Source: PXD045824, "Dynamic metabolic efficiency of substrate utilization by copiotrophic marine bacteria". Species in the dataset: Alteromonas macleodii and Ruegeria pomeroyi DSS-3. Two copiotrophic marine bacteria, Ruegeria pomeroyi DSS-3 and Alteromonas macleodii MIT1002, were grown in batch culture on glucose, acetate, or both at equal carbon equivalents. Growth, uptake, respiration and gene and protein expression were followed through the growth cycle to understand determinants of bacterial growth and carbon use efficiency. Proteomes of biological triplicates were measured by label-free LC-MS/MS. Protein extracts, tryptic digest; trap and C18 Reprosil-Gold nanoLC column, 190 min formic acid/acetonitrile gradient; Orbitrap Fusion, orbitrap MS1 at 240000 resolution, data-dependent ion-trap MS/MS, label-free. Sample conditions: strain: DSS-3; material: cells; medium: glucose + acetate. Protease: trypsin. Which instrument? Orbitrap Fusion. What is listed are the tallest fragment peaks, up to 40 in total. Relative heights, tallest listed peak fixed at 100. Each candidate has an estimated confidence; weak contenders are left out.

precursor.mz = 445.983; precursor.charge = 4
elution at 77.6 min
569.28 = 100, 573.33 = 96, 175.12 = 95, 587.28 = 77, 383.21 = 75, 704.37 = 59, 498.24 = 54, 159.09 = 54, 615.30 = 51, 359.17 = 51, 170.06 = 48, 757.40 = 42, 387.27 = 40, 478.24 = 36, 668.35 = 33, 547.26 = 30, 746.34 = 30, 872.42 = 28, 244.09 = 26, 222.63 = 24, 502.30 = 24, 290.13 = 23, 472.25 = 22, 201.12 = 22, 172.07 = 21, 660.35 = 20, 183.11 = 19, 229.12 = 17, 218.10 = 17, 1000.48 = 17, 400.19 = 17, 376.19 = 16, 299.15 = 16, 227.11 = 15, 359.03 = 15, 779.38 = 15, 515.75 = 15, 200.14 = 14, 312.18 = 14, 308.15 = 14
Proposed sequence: IDQRFPLDQVADAHR, confident, 99%
Molecular formula: C77H121N25O24
Calculated mass: 1779.9016 Da
Intensity explained: 38%
Taxon: Ruegeria pomeroyi
Observed mass: 1779.903 Da
Residues whose order the peaks leave open: I1-D2, Q3-F5, L7-Q9
Annotated peaks:
569.28 = 100 = y5, 573.33 = 96 = ?, 175.12 = 95 = y1, 587.28 = 77 = ?, 383.21 = 75 = y3, 704.37 = 59 = ?, 498.24 = 54 = y4, 159.09 = 54 = ?, 615.30 = 51 = ?, 359.17 = 51 = ?, 170.06 = 48 = ?, 757.40 = 42 = b6, 387.27 = 40 = ?, 478.24 = 36 = ?, 668.35 = 33 = y6, 547.26 = 30 = DQRF internal, 746.34 = 30 = ?, 872.42 = 28 = ?, 244.09 = 26 = ?, 222.63 = 24 = ?, 502.30 = 24 = ?, 290.13 = 23 = ?, 472.25 = 22 = ?, 201.12 = 22 = a2, 172.07 = 21 = ?, 660.35 = 20 = b5, 183.11 = 19 = ?, 229.12 = 17 = b2, 218.10 = 17 = ?, 1000.48 = 17 = ?, 400.19 = 17 = DQR internal, 376.19 = 16 = ?, 299.15 = 16 = ?, 227.11 = 15 = ?, 359.03 = 15 = ?, 779.38 = 15 = y7-17, 515.75 = 15 = ?, 200.14 = 14 = ?, 312.18 = 14 = y2, 308.15 = 14 = ?
Probably mixed in: SRDIDYGNLMHTAMR (4+, m/z 445.71): b3 359.17, b4 472.25, y4 478.24, b5 587.28, y5 615.30, y6 746.34